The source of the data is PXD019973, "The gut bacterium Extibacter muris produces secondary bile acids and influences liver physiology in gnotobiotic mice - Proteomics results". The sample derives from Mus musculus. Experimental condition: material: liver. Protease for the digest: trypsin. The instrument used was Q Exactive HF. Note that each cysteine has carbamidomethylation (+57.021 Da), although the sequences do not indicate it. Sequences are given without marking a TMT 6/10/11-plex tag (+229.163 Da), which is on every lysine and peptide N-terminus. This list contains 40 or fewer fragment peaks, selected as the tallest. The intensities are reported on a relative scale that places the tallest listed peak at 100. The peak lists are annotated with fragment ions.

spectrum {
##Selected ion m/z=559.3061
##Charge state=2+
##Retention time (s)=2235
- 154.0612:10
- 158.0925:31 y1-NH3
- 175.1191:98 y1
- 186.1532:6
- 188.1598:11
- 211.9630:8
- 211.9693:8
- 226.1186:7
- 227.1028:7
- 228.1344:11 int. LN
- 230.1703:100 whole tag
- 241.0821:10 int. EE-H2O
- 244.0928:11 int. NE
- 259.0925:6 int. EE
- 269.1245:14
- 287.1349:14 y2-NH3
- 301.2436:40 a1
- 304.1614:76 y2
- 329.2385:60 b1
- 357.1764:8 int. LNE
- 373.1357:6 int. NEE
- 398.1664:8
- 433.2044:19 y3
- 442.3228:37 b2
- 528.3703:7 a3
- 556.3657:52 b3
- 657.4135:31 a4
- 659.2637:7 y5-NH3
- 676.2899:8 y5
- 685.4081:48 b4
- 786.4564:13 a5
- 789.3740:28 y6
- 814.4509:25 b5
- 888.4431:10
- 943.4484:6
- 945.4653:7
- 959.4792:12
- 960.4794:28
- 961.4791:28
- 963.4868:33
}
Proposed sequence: VLNEEER - confident, 99%
Formula: C44[13C]4H81N12[15N]O17
Precursor mass error: -0.1 ppm
Matched intensity: 79%
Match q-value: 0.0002
Protein's organism: Mus musculus
Precursor neutral mass: 1116.598 Da
Stretches of unproven order: none